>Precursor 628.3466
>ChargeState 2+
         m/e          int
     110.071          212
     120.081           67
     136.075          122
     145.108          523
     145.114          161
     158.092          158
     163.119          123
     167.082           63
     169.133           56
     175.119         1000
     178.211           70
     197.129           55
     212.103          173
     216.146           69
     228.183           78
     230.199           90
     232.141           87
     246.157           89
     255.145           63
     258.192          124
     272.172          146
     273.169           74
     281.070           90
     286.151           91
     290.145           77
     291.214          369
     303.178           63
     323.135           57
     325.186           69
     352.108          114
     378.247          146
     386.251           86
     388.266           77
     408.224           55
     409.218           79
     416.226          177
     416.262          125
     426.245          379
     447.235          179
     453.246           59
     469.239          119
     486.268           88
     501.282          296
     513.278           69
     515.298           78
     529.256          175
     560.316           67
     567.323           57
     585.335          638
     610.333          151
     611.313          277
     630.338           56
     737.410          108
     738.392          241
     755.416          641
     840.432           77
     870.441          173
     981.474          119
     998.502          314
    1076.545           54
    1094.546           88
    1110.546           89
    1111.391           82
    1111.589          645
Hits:
1. (+144.10)-LQDQPNIQR (0.99)
Modifications: an iTRAQ 4-plex tag on the N-terminus
Chemical formula: C50[13C]3H90N17[15N]O17
Share of listed intensity explained: 42%
Bond coverage: 6 of 8
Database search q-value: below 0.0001
Protein match: Pregnancy zone protein (Pzp, Q61838)
Neutral mass: 1254.679 Da
Residues whose order the peaks leave open: Q4-N6
Identified fragments: cleaved tag at 145.108 | y_1-NH3 at 158.092 | y_1 at 175.119 | a_1 at 230.199 | b_1 at 258.192 | y_2-NH3 at 286.151 | y_2 at 303.178 | int. PNI at 325.186 | b_2 at 386.251 | y_3 at 416.262 | int. QPNI at 453.246 | b_3 at 501.282 | y_4-NH3 at 513.278 | y_5-NH3 at 610.333 | y_6-NH3 at 738.392 | y_6 at 755.416 | b_6 at 840.432 | y_7 at 870.441 | y_8-NH3 at 981.474 | y_8 at 998.502

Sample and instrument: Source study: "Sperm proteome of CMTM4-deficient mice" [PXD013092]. In terms of species, the sample is from Mus musculus. Sample details: material: sperm; itraq mix: Cmtm4 knockout and wild type. Proteolysis: trypsin. Instrument used: Q Exactive.